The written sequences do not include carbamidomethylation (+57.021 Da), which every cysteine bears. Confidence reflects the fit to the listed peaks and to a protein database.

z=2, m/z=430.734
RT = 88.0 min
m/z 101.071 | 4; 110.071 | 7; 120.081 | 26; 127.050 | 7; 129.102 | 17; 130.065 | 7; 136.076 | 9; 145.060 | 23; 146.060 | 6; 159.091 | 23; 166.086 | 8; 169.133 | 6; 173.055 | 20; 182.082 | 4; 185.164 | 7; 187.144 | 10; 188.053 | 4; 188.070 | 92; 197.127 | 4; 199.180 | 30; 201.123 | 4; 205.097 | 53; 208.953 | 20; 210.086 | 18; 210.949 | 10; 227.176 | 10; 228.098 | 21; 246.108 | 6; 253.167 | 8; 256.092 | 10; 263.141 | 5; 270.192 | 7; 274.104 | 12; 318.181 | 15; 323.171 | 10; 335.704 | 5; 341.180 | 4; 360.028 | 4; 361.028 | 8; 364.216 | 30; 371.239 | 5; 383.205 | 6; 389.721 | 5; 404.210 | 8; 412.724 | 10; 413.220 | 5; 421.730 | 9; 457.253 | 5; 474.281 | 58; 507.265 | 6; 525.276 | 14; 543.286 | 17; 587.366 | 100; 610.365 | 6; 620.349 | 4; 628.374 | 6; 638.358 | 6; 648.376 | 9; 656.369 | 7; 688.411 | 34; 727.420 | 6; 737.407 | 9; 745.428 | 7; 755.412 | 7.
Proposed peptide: DGTLRLW
Assignment confidence: very likely, 85%
Could also be: DGTIRLW, long shot, 10%
PTMs: none
Matched intensity: 52%
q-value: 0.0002
Measured neutral mass: 859.453 Da
Fragment assignments (first sequence): y4 = 587.366, y3 = 474.281, y1 = 205.097, y5 = 688.411, y6-18^2+ = 364.216, a2 = 145.060, Imm-W = 159.091, b2 = 173.055, b5 = 543.286, y2 = 318.181, b5-18 = 525.276, b3 = 274.104, b3-18 = 256.092, p-18^2+ = 421.730, b6 = 656.369, int. LR = 270.192, y6 = 745.428, b6-18 = 638.358, a3 = 246.108, a6 = 628.374, y6-18 = 727.420, y3-17 = 457.253, int. TLR = 371.239, b5-18^2+ = 263.141, y5-18^2+ = 335.704

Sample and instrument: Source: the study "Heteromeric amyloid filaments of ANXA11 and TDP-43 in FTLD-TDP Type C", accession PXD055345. The sample was obtained from Homo sapiens. The sample: material: prefrontal cortex, sarkosyl-insoluble filament extract; clinical group: FTLD-TDP type C; extract: sarkosyl-insoluble, chymotrypsin digest; fraction: 4. The digesting enzyme was chymotrypsin. Measured on Q Exactive Plus (HCD).